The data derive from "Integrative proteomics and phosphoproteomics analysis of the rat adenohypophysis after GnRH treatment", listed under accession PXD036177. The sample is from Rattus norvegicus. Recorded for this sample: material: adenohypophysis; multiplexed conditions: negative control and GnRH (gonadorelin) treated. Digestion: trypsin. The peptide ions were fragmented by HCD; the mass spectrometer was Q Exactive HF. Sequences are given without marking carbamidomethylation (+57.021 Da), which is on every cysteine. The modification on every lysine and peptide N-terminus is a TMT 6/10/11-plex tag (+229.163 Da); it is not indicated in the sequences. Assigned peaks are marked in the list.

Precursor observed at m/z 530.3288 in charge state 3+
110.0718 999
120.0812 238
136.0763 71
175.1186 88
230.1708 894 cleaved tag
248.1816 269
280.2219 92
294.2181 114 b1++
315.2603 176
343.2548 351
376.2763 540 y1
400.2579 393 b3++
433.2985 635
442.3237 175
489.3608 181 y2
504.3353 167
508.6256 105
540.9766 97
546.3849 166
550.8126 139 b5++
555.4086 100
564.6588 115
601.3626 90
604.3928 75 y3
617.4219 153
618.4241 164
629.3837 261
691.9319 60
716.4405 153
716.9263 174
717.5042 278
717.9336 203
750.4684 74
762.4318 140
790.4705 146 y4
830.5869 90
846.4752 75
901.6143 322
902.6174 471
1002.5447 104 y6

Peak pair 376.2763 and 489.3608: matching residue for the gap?
With a residue mass of 113.0841, leucine or isoleucine (L/I) matches the gap of 113.0845.

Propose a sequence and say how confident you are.
KPDWDLK
Probability correct: 0.99